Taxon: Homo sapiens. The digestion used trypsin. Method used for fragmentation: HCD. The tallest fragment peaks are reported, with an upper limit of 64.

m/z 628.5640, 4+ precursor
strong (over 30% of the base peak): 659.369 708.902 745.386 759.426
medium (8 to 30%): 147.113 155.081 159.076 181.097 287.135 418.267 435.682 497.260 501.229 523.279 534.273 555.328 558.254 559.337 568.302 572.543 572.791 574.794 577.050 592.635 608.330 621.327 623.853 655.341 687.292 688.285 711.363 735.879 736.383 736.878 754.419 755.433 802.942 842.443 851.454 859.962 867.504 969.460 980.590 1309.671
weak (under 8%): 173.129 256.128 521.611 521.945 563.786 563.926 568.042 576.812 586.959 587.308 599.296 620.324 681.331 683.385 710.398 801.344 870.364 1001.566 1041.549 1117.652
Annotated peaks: 147.113 y1; 418.267 y4; 555.328 y5; 683.385 y6; 754.419 y7; 867.504 y8; 980.590 y9; 1117.652 y10; 623.853 y11^2; 659.369 y12^2; 708.902 y13^2; 759.426 y14^2; 802.942 y15^2; 859.962 y16^2; 851.454 y16-NH3^2
Putative peptide: (ac)-M(ox)TATGSGENSTVAEHLIAQHSAIK
ID confidence: probable, 90%
Mods: acetylation on the N-terminus and oxidation on M1
Theoretical neutral mass: 2510.2071 Da
Precursor mass error: +7.9 ppm
Intensity explained: 34%
Bond coverage: 14 of 23
Source protein: COP9 signalosome complex subunit 6 (COPS6, Q7L5N1)
Protein positions: 206-229
Precursor neutral mass: 2510.227 Da